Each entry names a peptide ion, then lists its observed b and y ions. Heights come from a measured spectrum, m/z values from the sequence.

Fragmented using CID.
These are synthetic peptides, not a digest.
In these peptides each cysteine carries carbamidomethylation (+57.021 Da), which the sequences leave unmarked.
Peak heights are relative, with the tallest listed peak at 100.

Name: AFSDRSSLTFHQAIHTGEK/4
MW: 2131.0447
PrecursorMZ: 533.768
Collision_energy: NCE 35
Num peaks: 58
167.092 1 y3(2+)
191.099 33 y5(3+)
219.113 30 b2
228.794 1 y6(3+)
252.473 1 y7(3+)
276.155 1 y2
286.145 3 y5(2+)
289.140 1 b5(2+)
306.145 1 b3
333.177 2 y3
340.846 4 y9(3+)
376.172 2 b7(2+)
378.206 1 y7(2+)
389.868 9 y10(3+)
421.172 3 b4
423.551 20 y11(3+)
432.714 9 b8(2+)
434.225 19 y4
442.235 3 y8(2+)
459.890 3 b12(3+)
461.246 15 y12(3+)
483.238 7 b9(2+)
483.569 7 b13(3+)
490.256 7 y13(3+)
510.765 21 y9(2+)
519.267 7 y14(3+)
521.263 12 b14(3+)
556.772 2 b10(2+)
566.950 7 b15(3+)
571.283 19 y5
571.301 19 y15(3+)
577.273 1 b5
584.299 16 y10(2+)
600.632 4 b16(3+)
609.643 15 y16(3+)
619.639 4 b17(3+)
625.302 4 b11(2+)
634.823 40 y11(2+)
662.654 22 b18(3+)
664.305 3 b6
684.367 6 y6
687.676 100 y18(3+)
689.331 3 b12(2+)
691.365 15 y12(2+)
724.849 7 b13(2+)
734.881 5 y13(2+)
751.337 6 b7
755.405 6 y7
778.397 3 y14(2+)
781.392 8 b14(2+)
856.447 1 y15(2+)
864.421 6 b8
883.463 3 y8
900.445 2 b16(2+)
913.961 1 y16(2+)
957.477 1 y17(2+)
965.469 1 b9
1112.537 1 b10

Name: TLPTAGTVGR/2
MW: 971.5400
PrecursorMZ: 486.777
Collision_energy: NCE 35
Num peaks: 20
175.119 1 y1
215.139 30 b2
232.140 2 y2
245.143 1 y5(2+)
280.661 1 y6(2+)
312.192 1 b3
331.185 2 y7(2+)
331.209 2 y3
413.239 1 b4
432.257 2 y4
436.253 1 y9(2+)
489.278 3 y5
541.298 2 b6
560.315 7 y6
642.346 1 b7
661.363 4 y7
741.414 3 b8
758.416 100 y8
798.436 1 b9
871.500 1 y9

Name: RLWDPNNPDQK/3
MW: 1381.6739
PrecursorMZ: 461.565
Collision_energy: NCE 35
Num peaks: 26
138.089 1 y2(2+)
147.113 4 y1
244.129 22 y4(2+)
270.192 5 b2
275.171 15 y2
286.153 3 b4(2+)
301.151 17 y5(2+)
334.679 4 b5(2+)
358.172 1 y6(2+)
390.198 11 y3
391.701 41 b6(2+)
406.698 80 y7(2+)
448.722 100 b7(2+)
456.272 13 b3
464.212 1 y8(2+)
487.251 75 y4
554.762 8 b9(2+)
571.299 83 b4
601.294 49 y5
618.791 19 b10(2+)
668.352 11 b5
715.337 3 y6
782.394 13 b6
812.390 1 y7
896.437 8 b7
927.417 1 y8

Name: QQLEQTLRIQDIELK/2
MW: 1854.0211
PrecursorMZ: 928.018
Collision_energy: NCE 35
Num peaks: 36
260.197 4 y2
370.208 2 b3
389.239 11 y3
499.251 2 b4
499.275 2 b8(2+)
502.324 94 y4
564.343 1 y9(2+)
617.350 13 y5
619.846 3 b10(2+)
627.310 2 b5
677.360 7 b11(2+)
678.896 8 y11(2+)
728.357 4 b6
733.902 7 b12(2+)
743.417 3 y12(2+)
745.409 6 y6
798.423 23 b13(2+)
799.959 14 y13(2+)
841.441 7 b7
854.965 25 b14(2+)
858.493 9 y7
863.989 7 y14(2+)
997.543 9 b8
1014.594 8 y8
1110.627 8 b9
1127.678 3 y9
1228.726 7 y10
1238.685 14 b10
1353.712 100 b11
1356.785 10 y11
1466.796 19 b12
1485.827 3 y12
1595.839 28 b13
1598.911 5 y13
1708.923 8 b14
1726.970 1 y14

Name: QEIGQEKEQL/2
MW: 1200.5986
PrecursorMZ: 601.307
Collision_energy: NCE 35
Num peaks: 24
258.108 33 b2
260.160 14 y2
323.674 1 y5(2+)
371.193 32 b3
387.703 3 y6(2+)
389.203 8 y3
407.209 24 b7(2+)
416.214 3 y7(2+)
428.214 15 b4
471.730 19 b8(2+)
472.756 34 y8(2+)
517.298 46 y4
535.759 100 b9(2+)
537.277 3 y9(2+)
556.273 14 b5
646.341 54 y5
685.315 18 b6
774.399 12 y6
813.410 16 b7
831.421 80 y7
942.453 15 b8
944.505 54 y8
1070.511 2 b9
1073.547 2 y9

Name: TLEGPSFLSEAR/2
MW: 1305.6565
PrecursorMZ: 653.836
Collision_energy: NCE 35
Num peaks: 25
215.139 20 b2
246.156 6 y2
344.182 14 b3
375.199 8 y3
401.203 10 b4
405.211 1 y7(2+)
453.738 17 y8(2+)
462.231 45 y4
482.248 23 y9(2+)
498.256 2 b5
546.770 75 y10(2+)
575.315 50 y5
585.288 5 b6
603.312 9 y11(2+)
722.383 16 y6
732.356 9 b7
809.415 7 y7
845.440 11 b8
906.468 61 y8
932.472 3 b9
963.489 100 y9
1061.515 5 b10
1092.532 67 y10
1132.552 3 b11
1205.616 1 y11

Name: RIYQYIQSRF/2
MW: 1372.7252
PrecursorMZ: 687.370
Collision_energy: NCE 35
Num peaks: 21
270.192 2 b2
322.187 1 y2
362.692 1 b5(2+)
409.219 3 y3
419.235 1 b6(2+)
433.256 4 b3
471.246 1 y7(2+)
526.780 1 b8(2+)
537.278 4 y4
561.314 13 b4
604.830 100 b9(2+)
609.319 1 y9(2+)
650.362 6 y5
724.378 23 b5
813.425 8 y6
837.462 31 b6
941.484 6 y7
965.520 28 b7
1052.552 11 b8
1104.547 15 y8
1217.631 15 y9

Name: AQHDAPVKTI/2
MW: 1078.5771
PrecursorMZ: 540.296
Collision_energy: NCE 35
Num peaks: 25
200.103 6 b2
233.150 26 y2
262.117 1 b5(2+)
279.186 1 y5(2+)
310.643 1 b6(2+)
337.162 10 b3
360.177 1 b7(2+)
361.245 19 y3
372.219 1 y7(2+)
424.225 24 b8(2+)
440.748 89 y8(2+)
452.189 24 b4
460.313 1 y4
474.749 100 b9(2+)
504.777 4 y9(2+)
523.226 79 b5
557.366 22 y5
620.279 2 b6
628.403 25 y6
719.347 59 b7
743.430 17 y7
847.442 63 b8
880.489 21 y8
948.490 1 b9
1008.547 1 y9

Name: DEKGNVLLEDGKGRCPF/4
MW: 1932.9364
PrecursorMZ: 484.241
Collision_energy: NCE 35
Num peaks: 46
166.086 4 y1
187.090 1 b3(2+)
245.077 2 b2
255.467 1 y6(3+)
263.139 1 y2
274.474 1 y7(3+)
290.139 1 y4(2+)
322.156 6 b6(2+)
373.172 1 b3
378.698 19 b7(2+)
393.526 13 y10(3+)
411.208 8 y7(2+)
423.170 1 y3
430.193 1 b4
431.220 6 y11(3+)
433.558 1 b12(3+)
435.240 8 b8(2+)
452.565 3 b13(3+)
464.243 4 y12(3+)
468.721 8 y8(2+)
499.761 1 b9(2+)
502.257 1 y13(3+)
504.599 1 b14(3+)
521.265 1 y14(3+)
533.243 22 y9(2+)
544.236 6 b5
557.275 2 b10(2+)
563.963 7 y15(3+)
579.271 1 y4
589.785 79 y10(2+)
590.293 100 b16(3+)
636.292 1 y5
643.305 38 b6
646.327 28 y11(2+)
678.344 1 b13(2+)
695.861 1 y12(2+)
756.389 6 b7
756.394 6 b14(2+)
764.387 1 y6
781.393 1 y14(2+)
821.409 1 y7
836.410 1 b15(2+)
845.441 1 y15(2+)
869.473 1 b8
936.436 1 y8
1170.564 1 b11

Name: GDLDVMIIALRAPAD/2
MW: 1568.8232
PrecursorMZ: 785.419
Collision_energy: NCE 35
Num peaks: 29
286.140 1 b3
302.135 32 y3
357.201 1 y7(2+)
373.172 37 y4
401.167 1 b4
470.285 2 y9(2+)
500.235 7 b5
529.273 78 y5
585.339 5 y11(2+)
599.337 10 b11(2+)
631.276 7 b6
634.855 6 b12(2+)
642.357 40 y6
683.382 18 b13(2+)
699.395 2 y13(2+)
713.394 34 y7
718.900 63 b14(2+)
744.360 20 b7
756.908 50 y14(2+)
826.478 23 y8
857.444 23 b8
928.481 33 b9
939.562 9 y9
1041.565 49 b10
1070.603 12 y10
1169.671 2 y11
1197.666 88 b11
1268.703 100 b12
1284.698 1 y12